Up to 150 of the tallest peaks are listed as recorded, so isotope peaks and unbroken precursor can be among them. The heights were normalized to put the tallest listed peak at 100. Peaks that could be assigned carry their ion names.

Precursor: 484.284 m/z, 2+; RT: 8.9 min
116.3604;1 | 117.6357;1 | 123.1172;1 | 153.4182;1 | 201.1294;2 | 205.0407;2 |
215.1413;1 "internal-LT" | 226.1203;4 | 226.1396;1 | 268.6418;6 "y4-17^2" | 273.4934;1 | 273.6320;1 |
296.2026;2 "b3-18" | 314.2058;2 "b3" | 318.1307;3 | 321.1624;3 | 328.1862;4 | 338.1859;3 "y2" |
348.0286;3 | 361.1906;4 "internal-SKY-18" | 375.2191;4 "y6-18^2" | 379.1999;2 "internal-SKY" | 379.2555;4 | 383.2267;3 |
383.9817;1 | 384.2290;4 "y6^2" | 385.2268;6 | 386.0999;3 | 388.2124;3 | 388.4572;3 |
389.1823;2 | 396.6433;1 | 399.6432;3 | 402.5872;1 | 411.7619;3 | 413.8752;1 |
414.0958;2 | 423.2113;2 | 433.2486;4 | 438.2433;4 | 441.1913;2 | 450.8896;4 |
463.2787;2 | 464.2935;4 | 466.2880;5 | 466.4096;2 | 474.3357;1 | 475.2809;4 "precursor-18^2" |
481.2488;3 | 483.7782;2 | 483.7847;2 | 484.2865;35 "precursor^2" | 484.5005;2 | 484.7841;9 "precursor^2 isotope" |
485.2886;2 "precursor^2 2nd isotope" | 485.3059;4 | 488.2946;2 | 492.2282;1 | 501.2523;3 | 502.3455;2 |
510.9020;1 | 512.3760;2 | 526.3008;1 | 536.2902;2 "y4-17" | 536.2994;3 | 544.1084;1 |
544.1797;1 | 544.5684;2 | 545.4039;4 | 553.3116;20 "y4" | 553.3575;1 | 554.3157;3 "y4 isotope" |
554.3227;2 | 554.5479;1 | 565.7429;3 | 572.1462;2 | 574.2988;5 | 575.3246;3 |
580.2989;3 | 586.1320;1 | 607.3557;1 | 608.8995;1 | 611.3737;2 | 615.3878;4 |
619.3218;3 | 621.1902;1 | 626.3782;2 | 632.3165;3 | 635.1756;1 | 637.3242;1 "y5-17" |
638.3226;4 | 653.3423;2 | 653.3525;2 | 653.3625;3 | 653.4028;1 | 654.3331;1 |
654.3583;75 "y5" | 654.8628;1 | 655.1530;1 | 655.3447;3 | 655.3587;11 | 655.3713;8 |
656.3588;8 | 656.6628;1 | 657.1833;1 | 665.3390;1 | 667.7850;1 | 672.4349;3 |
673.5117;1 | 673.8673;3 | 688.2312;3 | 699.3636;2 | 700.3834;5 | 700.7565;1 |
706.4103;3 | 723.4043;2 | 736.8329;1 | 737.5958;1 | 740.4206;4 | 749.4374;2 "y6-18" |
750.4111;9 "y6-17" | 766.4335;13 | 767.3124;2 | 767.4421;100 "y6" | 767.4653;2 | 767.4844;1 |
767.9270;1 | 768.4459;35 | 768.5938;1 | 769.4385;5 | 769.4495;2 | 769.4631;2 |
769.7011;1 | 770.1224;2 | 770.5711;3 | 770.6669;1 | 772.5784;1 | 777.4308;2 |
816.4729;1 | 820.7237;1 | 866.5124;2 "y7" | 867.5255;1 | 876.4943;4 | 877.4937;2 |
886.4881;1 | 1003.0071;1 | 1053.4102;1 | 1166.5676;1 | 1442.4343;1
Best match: TVLTSKYR (0.90)
Modifications: none
Matched intensity: 47%
Bonds covered: 5 of 7
Measured neutral mass: 966.553 Da

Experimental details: Sample from Mus musculus. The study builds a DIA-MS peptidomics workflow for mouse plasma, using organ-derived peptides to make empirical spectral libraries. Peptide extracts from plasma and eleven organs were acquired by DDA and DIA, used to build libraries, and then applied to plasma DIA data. Undigested sample; no protease applied. Mass spectrometer: timsTOF HT.